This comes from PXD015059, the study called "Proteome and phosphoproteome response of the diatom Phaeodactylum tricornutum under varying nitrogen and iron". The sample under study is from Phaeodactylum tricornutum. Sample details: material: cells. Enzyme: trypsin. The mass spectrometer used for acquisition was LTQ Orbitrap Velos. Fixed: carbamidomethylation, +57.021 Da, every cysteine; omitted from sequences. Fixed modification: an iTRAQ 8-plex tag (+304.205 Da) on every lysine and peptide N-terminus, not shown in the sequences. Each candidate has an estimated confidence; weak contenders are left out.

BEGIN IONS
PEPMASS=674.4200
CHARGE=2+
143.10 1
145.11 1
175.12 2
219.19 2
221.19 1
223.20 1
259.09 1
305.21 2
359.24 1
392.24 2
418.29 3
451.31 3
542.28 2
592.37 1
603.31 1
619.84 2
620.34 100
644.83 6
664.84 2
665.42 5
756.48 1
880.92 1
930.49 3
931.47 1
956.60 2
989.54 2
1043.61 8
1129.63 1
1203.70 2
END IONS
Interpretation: STVVAAALVGR
Estimated confidence: 0.90
Mass error: +4.9 ppm
Intensity explained: 8%
Cleavages seen: 3 of 10
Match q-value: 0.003
Protein's organism: Phaeodactylum tricornutum
Order not shown by the fragments: T2-V3, V4-G10
Peak assignments: 175.12 -> y1, 392.24 -> b1, 592.37 -> b3, 665.42 -> precursor-H2O++, 756.48 -> y8, 956.60 -> y10